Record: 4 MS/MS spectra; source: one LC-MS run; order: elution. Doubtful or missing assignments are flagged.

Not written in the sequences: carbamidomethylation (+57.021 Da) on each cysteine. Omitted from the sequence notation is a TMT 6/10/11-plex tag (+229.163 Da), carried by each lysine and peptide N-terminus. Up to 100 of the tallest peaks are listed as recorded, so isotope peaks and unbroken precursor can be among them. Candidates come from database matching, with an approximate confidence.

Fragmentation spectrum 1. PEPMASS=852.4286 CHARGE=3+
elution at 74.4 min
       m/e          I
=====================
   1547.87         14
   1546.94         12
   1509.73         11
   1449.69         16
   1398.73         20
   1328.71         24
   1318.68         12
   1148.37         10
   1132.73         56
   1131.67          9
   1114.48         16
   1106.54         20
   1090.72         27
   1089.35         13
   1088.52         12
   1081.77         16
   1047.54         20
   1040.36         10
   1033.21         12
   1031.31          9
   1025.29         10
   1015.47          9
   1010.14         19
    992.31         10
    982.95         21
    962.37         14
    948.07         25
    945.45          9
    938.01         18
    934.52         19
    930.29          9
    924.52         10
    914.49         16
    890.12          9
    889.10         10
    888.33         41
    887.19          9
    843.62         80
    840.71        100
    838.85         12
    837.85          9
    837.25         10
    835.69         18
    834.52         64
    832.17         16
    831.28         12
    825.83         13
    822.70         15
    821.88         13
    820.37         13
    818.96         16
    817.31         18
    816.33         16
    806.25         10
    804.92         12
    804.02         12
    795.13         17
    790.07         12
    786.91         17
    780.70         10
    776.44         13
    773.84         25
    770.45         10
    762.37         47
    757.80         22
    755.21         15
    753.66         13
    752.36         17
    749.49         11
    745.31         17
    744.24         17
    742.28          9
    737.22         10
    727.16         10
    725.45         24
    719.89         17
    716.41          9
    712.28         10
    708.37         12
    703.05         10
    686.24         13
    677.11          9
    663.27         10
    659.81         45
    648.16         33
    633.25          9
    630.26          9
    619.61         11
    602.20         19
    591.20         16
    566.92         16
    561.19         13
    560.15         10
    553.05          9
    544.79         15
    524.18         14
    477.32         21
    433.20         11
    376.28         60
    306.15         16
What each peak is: y1 376.28 | y2 477.32 | b9 2+ 566.92 | y3 591.20 | y4 648.16 | b10 2+ 659.81 | y10 2+ 712.28 | b11 2+ 725.45 | y5 762.37 | b14-H2O 2+ 888.33 | b16 2+ 982.95 | b8-H2O 1015.47 | y8-H2O 1088.52 | b18 2+ 1090.72 | y8 1106.54 | b9 1132.73 | b10 1318.68 | b11 1449.69
Likeliest peptide: LGN[Deamidated]GQFGEVWMGTWNGNTK - 0.85

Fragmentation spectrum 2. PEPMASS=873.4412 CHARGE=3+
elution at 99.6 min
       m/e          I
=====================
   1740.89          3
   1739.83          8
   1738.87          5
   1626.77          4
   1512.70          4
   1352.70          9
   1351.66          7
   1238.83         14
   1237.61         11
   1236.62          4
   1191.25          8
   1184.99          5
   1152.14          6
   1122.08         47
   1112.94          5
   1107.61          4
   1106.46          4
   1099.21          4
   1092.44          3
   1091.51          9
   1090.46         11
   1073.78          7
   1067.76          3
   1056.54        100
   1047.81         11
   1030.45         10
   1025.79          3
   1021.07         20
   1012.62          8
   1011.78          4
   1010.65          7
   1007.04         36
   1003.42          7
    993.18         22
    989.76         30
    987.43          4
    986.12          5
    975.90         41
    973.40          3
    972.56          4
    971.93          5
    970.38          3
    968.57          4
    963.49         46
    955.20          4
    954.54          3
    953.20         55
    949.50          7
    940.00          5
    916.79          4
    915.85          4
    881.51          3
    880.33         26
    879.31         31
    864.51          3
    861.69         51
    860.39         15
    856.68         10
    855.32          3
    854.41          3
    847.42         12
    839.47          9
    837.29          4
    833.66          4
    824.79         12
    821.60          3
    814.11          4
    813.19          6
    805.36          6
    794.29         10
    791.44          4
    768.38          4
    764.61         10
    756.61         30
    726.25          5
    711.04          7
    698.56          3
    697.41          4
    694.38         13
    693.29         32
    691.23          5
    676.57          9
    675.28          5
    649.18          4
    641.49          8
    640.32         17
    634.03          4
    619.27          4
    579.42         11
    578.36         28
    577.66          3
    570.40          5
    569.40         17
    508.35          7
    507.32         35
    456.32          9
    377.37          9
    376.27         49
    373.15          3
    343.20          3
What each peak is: b1 343.20 | y1 376.27 | y1 M+1 377.37 | b2 456.32 | y2 507.32 | y2 M+1 508.35 | b3 569.40 | b3 M+1 570.40 | y3 578.36 | y3 M+1 579.42 | b9 2+ 619.27 | b4 640.32 | b4 M+1 641.49 | y4-H2O 675.28 | b10 2+ 676.57 | y9 2+ 691.23 | y4 693.29 | y4 M+1 694.38 | b5 697.41 | b11 2+ 756.61 | y10 2+ 764.61 | b6 860.39 | b13-H2O 2+ 861.69 | y5 879.31 | b14 2+ 963.49 | y14 2+ 989.76 | b15 2+ 1021.07 | b16 2+ 1056.54 | b8 or y7-NH3 1090.46 | b17 2+ 1122.08 | b9 1237.61 | b10 1351.66 | b12 1626.77 | b13 1739.83 | b13 M+1 1740.89
Likeliest peptide: LLLAGYDDFNCN[Deamidated]IWDAMK - 0.45 or LLLAGYDDFN[Deamidated]CNIWDAMK - 0.45
Localization is not certain.

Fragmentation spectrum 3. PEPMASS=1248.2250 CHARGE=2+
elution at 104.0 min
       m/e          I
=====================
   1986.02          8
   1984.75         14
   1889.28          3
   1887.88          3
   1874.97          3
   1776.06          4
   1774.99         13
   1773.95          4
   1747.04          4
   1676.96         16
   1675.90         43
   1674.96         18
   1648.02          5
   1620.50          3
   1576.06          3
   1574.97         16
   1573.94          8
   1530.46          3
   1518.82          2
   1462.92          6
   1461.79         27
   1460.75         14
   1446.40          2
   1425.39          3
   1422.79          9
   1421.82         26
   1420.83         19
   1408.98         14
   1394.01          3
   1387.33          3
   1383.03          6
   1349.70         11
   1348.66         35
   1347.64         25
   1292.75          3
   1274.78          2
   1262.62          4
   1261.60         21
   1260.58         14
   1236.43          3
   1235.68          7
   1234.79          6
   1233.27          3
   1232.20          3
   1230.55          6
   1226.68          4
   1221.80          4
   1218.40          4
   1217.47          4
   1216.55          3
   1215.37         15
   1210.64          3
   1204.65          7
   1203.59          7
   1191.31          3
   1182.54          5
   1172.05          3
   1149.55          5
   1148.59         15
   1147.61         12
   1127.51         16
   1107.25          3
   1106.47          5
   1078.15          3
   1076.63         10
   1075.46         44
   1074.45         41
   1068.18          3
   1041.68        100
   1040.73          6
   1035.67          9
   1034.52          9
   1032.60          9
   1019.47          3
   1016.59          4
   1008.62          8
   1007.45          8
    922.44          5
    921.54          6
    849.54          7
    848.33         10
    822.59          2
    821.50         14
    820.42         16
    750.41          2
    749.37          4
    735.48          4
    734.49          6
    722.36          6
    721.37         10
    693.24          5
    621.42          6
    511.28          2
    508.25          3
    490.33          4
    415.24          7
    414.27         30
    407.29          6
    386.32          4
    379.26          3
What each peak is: no assignments
Likeliest peptide: not identified

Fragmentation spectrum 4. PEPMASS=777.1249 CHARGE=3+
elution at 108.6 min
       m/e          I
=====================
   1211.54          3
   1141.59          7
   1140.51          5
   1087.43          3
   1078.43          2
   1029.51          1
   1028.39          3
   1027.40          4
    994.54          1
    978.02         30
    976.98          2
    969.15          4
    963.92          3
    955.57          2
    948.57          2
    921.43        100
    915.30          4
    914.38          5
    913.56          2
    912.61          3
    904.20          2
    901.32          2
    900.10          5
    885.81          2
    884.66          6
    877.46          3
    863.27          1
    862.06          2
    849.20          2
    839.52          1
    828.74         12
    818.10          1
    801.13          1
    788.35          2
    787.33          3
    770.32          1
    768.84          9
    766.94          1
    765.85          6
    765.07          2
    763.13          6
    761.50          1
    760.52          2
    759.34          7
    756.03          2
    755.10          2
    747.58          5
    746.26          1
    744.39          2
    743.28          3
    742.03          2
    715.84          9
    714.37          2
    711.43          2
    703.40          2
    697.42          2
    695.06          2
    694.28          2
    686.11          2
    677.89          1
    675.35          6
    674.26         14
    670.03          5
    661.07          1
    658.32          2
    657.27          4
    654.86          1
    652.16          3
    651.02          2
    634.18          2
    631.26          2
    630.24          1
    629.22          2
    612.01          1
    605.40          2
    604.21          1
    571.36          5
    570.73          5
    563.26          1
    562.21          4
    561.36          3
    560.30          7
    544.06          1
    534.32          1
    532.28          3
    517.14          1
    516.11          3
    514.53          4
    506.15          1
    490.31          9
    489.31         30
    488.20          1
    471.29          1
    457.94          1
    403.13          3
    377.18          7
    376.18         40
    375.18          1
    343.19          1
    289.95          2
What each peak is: y1 376.18 | y1 M+1 377.18 | y2 489.31 | y2 M+1 490.31 | y3 560.30 | y3 M+1 561.36 | b9 2+ 570.73 | y4-NH3 657.27 | y4-NH3 M+1 658.32 | y4 674.26 | y4 M+1 675.35 | b11 2+ 715.84 | y11 2+ 765.07 | y5 787.33 | y5 M+1 788.35 | b13 2+ 828.74 | b7 914.38 | b15 2+ 921.43 | b16 2+ 978.02 | b8 1027.40 | b8 M+1 1028.39 | b9 1140.51
Likeliest peptide: TGLENGILLCELLNAIK - 0.99

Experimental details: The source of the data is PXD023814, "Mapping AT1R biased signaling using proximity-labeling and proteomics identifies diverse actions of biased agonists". The sample was taken from Homo sapiens. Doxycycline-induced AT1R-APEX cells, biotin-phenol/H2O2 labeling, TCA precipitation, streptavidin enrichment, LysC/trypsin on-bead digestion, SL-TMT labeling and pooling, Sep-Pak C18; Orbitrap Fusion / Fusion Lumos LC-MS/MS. Peptides were generated by digestion with trypsin. Acquired with CID fragmentation. Fragment masses are of low resolution, good to about 0.5 m/z.